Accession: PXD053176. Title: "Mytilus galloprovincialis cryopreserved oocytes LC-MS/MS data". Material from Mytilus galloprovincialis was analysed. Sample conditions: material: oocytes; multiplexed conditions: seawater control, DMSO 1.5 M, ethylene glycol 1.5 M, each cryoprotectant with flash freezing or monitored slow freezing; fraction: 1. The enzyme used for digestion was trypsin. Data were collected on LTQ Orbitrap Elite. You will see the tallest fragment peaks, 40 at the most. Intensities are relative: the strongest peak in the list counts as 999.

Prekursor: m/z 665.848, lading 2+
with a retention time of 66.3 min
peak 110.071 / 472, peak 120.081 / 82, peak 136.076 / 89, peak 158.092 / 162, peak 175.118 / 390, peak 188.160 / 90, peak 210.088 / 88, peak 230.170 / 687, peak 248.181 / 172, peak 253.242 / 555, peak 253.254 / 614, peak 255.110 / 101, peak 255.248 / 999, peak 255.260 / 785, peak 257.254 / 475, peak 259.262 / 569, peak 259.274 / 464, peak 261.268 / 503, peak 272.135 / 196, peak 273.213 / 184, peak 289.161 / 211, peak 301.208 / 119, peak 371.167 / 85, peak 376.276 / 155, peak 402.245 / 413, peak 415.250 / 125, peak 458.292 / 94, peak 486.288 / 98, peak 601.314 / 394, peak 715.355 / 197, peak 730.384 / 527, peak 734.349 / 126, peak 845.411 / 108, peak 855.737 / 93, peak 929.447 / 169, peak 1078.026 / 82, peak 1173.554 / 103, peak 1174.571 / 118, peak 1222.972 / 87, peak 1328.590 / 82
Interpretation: (+229.16)-ANAN(+0.98)NVDLNR (confidence 99%)
Modifications: a TMT 6/10/11-plex tag on the N-terminus and deamidation on N4; Chemical formula: C51[13C]4H92N17[15N]O20; Explained intensity: 37%; Bond coverage: 8 of 9; Source protein: Carboxypeptidase E (MGAL_10B082010, A0A8B6EQP5); Position in protein: 161-170; Measured neutral mass: 1329.681 Da
Peak labels:
y1: 175.118
y2: 289.161
y3: 402.245
y6: 730.384
y7: 845.411
b1: 301.208
b2: 415.250
b3: 486.288
b4: 601.314
b5: 715.355
b7: 929.447
y1-NH3: 158.092
y2-NH3: 272.135
a1: 273.213
a3: 458.292
cleaved tag: 230.170